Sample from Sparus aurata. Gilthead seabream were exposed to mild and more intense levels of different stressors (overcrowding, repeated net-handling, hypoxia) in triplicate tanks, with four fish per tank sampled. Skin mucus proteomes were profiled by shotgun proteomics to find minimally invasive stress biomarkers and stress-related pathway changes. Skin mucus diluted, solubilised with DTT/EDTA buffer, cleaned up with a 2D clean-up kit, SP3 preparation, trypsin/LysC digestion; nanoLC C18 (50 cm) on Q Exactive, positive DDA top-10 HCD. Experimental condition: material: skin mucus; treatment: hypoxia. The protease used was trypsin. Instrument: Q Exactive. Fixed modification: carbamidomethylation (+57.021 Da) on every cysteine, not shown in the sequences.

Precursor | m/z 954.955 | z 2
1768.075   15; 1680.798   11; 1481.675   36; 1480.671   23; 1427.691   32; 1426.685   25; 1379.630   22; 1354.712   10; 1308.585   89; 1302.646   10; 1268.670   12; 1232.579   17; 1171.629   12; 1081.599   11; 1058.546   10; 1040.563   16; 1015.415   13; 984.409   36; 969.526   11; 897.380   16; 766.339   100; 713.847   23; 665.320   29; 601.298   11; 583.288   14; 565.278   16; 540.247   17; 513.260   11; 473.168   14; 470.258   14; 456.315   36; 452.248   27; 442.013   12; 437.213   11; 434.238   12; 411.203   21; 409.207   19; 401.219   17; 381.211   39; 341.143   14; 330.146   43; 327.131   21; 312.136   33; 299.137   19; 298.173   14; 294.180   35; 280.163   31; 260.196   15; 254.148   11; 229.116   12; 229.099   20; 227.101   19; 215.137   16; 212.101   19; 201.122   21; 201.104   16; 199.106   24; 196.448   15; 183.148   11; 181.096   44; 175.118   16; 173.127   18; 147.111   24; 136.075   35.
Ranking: {"MPTVTAPNLSMPEMDFK": 0.45, "MPTVTAPNISMPEMDFK": 0.45}
The sequence fits with Ile and with Leu.
Assigned peaks under the best match:
1768.075   15 ?; 1680.798   11 y15; 1481.675   36 y13 isotope; 1480.671   23 y13; 1427.691   32 ?; 1426.685   25 ?; 1379.630   22 y12; 1354.712   10 ?; 1308.585   89 y11; 1302.646   10 ?; 1268.670   12 ?; 1232.579   17 ?; 1171.629   12 ?; 1081.599   11 ?; 1058.546   10 ?; 1040.563   16 ?; 1015.415   13 ?; 984.409   36 y8; 969.526   11 ?; 897.380   16 y7; 766.339   100 y6; 713.847   23 ?; 665.320   29 ?; 601.298   11 b6; 583.288   14 b6-H2O; 565.278   16 ?; 540.247   17 y4; 513.260   11 ?; 473.168   14 PEMD internal; 470.258   14 PTVTA internal; 456.315   36 ?; 452.248   27 ?; 442.013   12 ?; 437.213   11 ?; 434.238   12 ?; 411.203   21 b4-H2O; 409.207   19 y3; 401.219   17 ?; 381.211   39 ?; 341.143   14 ?; 330.146   43 b3; 327.131   21 ?; 312.136   33 b3-H2O; 299.137   19 ?; 298.173   14 PTV internal; 294.180   35 y2; 280.163   31 PTV-H2O internal; 260.196   15 ?; 254.148   11 ?; 229.116   12 ?; 229.099   20 b2; 227.101   19 ?; 215.137   16 ?; 212.101   19 ?; 201.122   21 ?; 201.104   16 a2; 199.106   24 ?; 196.448   15 ?; 183.148   11 ?; 181.096   44 ?; 175.118   16 ?; 173.127   18 ?; 147.111   24 y1; 136.075   35 ?.